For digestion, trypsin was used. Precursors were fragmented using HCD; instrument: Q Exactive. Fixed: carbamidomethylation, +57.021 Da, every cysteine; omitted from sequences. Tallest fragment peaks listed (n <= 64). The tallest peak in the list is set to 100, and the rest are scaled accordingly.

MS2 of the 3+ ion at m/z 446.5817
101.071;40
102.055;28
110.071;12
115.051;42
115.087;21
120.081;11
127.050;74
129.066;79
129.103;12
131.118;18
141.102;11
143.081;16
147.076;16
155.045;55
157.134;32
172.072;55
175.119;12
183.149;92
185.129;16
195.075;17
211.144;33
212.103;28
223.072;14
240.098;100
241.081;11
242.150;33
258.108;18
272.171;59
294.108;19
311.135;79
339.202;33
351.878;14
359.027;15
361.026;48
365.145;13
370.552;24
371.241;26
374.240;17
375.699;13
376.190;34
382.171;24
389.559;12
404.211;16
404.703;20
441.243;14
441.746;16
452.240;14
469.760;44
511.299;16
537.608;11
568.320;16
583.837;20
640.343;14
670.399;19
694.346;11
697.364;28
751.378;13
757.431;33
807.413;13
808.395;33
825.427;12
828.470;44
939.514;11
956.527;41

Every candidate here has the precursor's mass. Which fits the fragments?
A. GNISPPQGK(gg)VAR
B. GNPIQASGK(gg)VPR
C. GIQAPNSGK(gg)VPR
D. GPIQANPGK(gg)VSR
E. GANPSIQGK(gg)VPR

GNPIQASGK(gg)VPR, candidate B. Series b and y, matched ions: 5 for A, 9 for B, 5 for C, 2 for D and 5 for E.

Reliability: secure
Identified fragments: y1+ = 175.119, y2+ = 272.171, y3+ = 371.241, y5+ = 670.399, y6+ = 757.431, y7+ = 828.470, y8+ = 956.527, y10++ = 583.837, y10+++ = 389.559, b2+ = 172.072, y8-H2O++ = 469.760, b2-NH3+ = 155.045, PIQ internal = 339.202, imm(Q) = 101.071